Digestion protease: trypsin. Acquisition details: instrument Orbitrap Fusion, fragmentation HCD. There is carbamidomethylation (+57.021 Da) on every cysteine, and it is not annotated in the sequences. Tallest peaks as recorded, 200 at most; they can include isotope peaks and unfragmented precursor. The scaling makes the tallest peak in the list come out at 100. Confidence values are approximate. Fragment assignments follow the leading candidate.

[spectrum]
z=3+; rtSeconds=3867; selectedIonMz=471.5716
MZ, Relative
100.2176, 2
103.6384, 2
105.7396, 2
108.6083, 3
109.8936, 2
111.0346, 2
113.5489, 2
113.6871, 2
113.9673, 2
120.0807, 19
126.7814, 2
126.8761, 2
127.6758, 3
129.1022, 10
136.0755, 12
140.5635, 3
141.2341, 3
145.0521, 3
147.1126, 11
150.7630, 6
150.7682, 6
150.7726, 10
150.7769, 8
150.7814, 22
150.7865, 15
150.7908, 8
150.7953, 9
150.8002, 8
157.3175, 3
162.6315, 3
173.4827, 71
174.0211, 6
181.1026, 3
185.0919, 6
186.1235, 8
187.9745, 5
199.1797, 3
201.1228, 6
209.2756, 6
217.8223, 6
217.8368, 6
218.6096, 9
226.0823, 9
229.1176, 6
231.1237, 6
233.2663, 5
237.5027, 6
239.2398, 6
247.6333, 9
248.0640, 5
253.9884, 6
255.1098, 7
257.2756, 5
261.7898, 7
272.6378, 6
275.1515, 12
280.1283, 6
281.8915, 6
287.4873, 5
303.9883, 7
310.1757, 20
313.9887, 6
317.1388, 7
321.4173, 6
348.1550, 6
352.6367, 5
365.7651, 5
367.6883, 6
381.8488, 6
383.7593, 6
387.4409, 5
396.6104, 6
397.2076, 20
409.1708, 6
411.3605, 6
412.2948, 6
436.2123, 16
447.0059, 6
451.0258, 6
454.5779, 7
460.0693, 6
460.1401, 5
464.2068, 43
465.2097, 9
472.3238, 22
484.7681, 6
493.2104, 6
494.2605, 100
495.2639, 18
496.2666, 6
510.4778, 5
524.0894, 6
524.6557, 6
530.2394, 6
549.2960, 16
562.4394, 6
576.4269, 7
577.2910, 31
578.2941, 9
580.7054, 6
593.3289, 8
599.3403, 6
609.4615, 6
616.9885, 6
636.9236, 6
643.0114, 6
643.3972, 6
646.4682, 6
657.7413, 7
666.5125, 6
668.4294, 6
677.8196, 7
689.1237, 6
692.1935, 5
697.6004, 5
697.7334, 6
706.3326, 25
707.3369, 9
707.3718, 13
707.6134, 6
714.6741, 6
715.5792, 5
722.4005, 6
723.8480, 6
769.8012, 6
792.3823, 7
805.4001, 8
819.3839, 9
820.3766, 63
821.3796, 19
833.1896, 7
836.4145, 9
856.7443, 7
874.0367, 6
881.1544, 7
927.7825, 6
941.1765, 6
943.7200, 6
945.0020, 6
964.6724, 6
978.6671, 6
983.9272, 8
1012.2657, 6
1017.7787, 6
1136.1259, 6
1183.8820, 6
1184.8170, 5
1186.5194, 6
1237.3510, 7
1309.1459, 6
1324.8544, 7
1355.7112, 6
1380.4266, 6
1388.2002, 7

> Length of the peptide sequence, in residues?
The peptide has 11 residues.

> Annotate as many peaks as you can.
- 147.11: y1 +K
- 310.18: y2 +Y
- 397.21: y3 +S
- 494.26: y4 +P
- 247.63: y4(2+)
- 593.33: y5 +V
- 707.37: y6 +N
- 836.41: y7 +E
- 317.14: b2 +RC
- 464.21: b3 +F
- 577.29: b4 +I
- 706.33: b5 +E
- 820.38: b6 +N
- 129.10: y1-18
- 819.38: y7-17
- 436.21: a3
- 549.30: a4
- 792.38: a6
- 348.16: internal PSY
- 120.08: imm(F)
- 136.08: imm(Y)
- 465.21: b3 isotope
- 495.26: y4 isotope
- 496.27: y4 2nd isotope
- 578.29: b4 isotope
- 707.34: b5 isotope
- 821.38: b6 isotope

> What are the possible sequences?
RCFIENVPSYK
Confidence in the match: high, 99%

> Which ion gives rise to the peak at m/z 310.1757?
The peak at m/z 310.1757 is y2: the last 2 residues (YK), charge 1+.

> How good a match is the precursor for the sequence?
The error is +0.8 ppm, given a calculated m/z of 471.5712.

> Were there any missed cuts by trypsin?
Cleavage was missed after R1, for a total of 1.